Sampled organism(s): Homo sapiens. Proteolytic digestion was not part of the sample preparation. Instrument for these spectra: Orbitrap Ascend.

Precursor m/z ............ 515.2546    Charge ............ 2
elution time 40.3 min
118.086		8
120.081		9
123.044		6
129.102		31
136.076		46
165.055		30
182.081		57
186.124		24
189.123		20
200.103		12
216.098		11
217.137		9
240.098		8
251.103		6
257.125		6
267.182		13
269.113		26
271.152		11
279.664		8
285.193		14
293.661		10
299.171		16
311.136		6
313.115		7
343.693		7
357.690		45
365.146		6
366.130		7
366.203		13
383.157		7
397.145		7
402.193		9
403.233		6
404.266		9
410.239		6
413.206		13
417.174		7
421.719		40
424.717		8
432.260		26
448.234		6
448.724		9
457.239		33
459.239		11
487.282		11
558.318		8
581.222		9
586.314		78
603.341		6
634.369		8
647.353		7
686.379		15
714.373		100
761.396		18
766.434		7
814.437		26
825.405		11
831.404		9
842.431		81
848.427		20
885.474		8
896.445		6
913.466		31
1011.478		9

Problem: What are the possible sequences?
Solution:
1. GKVFSQNSY	99%

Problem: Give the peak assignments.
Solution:
| m/z | ion |
|---|---|
| 120.081 | imm F |
| 136.076 | imm Y |
| 182.081 | y1 |
| 186.124 | b2 |
| 251.103 | y2-H2O |
| 267.182 | b3-H2O |
| 269.113 | y2 |
| 285.193 | b3 |
| 365.146 | y3-H2O |
| 366.130 | y3-NH3 |
| 383.157 | y3 |
| 404.266 | a4 |
| 417.174 | internal SQNS |
| 424.717 | b8 2+ |
| 432.260 | b4 |
| 581.222 | y5-NH3 |
| 647.353 | b6 |
| 761.396 | b7 |
| 831.404 | b8-NH3 |
| 848.427 | b8 |

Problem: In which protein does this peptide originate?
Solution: Zinc finger protein 83 (ZNF83, P51522), residues 407 to 415.

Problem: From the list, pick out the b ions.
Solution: b2, b3, b4, b6, b7 and b8.